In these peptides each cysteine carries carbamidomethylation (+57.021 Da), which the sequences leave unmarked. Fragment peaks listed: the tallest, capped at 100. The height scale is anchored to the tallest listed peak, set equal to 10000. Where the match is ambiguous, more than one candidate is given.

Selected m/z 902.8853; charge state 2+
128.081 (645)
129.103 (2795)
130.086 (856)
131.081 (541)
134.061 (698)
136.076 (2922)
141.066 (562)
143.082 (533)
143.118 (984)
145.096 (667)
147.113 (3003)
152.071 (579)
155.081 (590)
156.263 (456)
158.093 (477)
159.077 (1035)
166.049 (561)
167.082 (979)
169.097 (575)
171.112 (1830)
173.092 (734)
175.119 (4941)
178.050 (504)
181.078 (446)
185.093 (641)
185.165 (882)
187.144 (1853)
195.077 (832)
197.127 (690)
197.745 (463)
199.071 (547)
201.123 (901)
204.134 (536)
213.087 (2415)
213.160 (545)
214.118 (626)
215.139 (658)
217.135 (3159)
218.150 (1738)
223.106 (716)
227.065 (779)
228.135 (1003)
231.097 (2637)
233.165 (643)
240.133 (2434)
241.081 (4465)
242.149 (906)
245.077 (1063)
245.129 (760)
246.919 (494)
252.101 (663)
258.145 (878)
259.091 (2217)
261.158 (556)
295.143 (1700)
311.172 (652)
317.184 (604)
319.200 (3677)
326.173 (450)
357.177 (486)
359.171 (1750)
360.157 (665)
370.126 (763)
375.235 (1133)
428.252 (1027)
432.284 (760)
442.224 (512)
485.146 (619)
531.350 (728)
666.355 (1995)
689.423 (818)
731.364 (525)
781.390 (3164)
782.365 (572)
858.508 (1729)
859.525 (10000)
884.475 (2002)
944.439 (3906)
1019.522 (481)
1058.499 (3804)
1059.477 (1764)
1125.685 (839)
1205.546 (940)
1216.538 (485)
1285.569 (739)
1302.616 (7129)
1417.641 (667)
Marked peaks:
175.119  y1
375.235  y3
666.355  y5
781.390  y6
944.439  y7
1058.499  y8
1205.546  y9
1302.616  y10
1417.641  y11
259.091  b2
158.093  y1-NH3
1285.569  y10-NH3
241.081  b2-H2O
370.126  b3-H2O
485.146  b4-H2O
231.097  a2
359.171  int(PFN)
360.157  int(DPF)
136.076  Imm-Y
Match: EEEDPFNYDYQSLR - 99%
Mods: none
Chemical formula: C79H109N19O30
Calculated mass: 1803.7588 Da
Error: -1.5 ppm
Matched intensity: 37%
Bonds covered: 10 of 13
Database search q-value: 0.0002
Precursor neutral mass: 1803.756 Da
Residues the ladder does not order: Y10-Q11, S12-L13

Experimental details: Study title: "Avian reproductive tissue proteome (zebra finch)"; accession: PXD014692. Sample species: Taeniopygia guttata. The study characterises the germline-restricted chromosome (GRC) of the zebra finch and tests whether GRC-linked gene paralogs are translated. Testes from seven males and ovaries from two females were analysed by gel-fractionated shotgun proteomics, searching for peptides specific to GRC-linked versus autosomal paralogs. Sample conditions: run type: fraction series; extract: RIPA buffer protein extract, SDS-PAGE in-gel tryptic digest. The enzyme used for digestion was trypsin. Instrument: Q Exactive, HCD.